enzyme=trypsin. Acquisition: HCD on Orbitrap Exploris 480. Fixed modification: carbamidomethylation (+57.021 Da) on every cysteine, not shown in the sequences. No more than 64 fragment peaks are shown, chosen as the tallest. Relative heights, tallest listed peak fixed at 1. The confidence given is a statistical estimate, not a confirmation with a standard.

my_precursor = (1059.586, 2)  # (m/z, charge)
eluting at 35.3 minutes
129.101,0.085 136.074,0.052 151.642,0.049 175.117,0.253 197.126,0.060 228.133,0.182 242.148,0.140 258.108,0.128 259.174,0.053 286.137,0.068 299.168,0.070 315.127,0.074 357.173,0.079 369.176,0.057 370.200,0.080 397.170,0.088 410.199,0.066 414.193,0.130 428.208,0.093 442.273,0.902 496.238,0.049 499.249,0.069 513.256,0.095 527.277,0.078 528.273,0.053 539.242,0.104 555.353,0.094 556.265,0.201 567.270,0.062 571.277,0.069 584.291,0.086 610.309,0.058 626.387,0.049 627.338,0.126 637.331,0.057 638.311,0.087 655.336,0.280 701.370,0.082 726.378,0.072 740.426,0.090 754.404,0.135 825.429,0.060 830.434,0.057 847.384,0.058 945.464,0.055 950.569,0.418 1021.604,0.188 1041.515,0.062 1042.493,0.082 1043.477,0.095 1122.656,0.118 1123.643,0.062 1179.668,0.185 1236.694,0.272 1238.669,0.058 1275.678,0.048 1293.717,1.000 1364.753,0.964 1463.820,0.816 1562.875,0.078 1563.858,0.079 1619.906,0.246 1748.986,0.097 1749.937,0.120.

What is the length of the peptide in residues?
The peptide is 23 residues long.

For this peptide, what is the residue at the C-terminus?
That is arginine (R).

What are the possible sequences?
AAVQEGVVAGGGTAPINAIPAVR (confidence 0.99)

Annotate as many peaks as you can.
y1 175.117
int. VQ 228.133
b3 242.148
int. QE 258.108
int. EGV 286.137
int. AVQ 299.168
int. QEG 315.127
int. VQE 357.173
b4 370.200
int. VQEG 414.193
int. AVQE 428.208
y4 442.273
b5 499.249
a6 528.273
b6-NH3 539.242
y5 555.353
b6 556.265
y6 626.387
a7 627.338
b7-H2O 637.331
b7-NH3 638.311
b7 655.336
b8 754.404
y9 950.569
y10 1021.604
y11 1122.656
y12 1179.668
y13 1236.694
y14 1293.717
y15 1364.753
y16 1463.820
y17 1562.875
y18 1619.906

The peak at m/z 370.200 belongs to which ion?
Identity of m/z 370.200: b4 - the first 4 residues (AAVQ), charge 1+.